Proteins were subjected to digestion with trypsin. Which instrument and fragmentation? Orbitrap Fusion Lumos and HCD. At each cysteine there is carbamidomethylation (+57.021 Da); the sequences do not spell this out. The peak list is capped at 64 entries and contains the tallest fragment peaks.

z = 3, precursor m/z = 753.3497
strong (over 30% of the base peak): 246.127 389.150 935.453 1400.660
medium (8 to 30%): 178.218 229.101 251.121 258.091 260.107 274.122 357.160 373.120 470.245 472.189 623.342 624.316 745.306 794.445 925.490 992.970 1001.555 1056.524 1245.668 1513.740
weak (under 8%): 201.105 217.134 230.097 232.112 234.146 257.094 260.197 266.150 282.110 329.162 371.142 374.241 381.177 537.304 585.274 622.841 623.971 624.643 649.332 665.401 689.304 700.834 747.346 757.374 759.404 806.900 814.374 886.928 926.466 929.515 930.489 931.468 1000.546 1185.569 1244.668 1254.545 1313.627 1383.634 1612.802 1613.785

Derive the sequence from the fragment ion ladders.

The precursor sits at m/z 753.3497 with charge 3+, so the neutral mass is 2257.027 Da.

y series, C-terminal residue first, counted from water plus a proton (19.018):
y2 260.197: +241.179 = a gap (could be K + L/I, in either order)
y3 374.241: +114.044 = N
y4 537.304: +163.063 = Y
y5 665.401: +128.097 = K
y6 794.445: +129.044 = E
y7 925.490: +131.045 = M
y8 1056.524: +131.034 = M
y9 1185.569: +129.045 = E
y10 1313.627: +128.058 = Q
y11 1400.660: +87.033 = S
y12 1513.740: +113.080 = L/I
y13 1612.802: +99.062 = V
Between the last y ion and the whole peptide (MH+): 645.23 = an open gap

b series, reading in from the N-terminus, initial value a proton (1.007):
b2 274.122: +273.115 = a gap (could be C(+57.02) + L/I, or S + W, in either order)
b3 389.150: +115.028 = D
b? 745.306: +356.156 = an open gap

The complement of y 1612.802 lies 257.09 from b 389.150: a gap (could be C(+57.02) + P, or E + Q, in either order)

Partial sequence: <273.115>D<257.09>VLSQEMMEKYN<241.179>. Mass does not tell L from I, so L stands for either.

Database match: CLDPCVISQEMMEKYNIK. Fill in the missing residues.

Gap 273.115 -> C(cam)L (273.115)
Gap 257.09 -> PC(cam) (257.083)
Gap 241.179 -> IK (241.179)
Its calculated mass is 2257.025 Da, and the precursor gives 2257.027.

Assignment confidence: 0.99
Peak identities: 230.097 [internal-PC-28]; 232.112 [internal-CV-28]; 246.127 [a2]; 258.091 [internal-PC]; 260.107 [internal-CV]; 260.197 [y2]; 274.122 [b2]; 357.160 [internal-PCV]; 371.142 [b3-18]; 373.120 [internal-DPC]; 374.241 [y3]; 389.150 [b3]; 470.245 [internal-PCVI]; 472.189 [internal-DPCV]; 537.304 [y4]; 623.971 [y15^3]; 665.401 [y5]; 700.834 [y11^2]; 745.306 [b6]; 747.346 [parent-18^3]; 757.374 [y12^2]; 794.445 [y6]; 806.900 [y13^2]; 886.928 [y14^2]; 925.490 [y7]; 935.453 [y15^2]; 992.970 [y16^2]; 1056.524 [y8]; 1185.569 [y9]; 1313.627 [y10]; 1383.634 [y11-17]; 1400.660 [y11]; 1513.740 [y12]; 1612.802 [y13]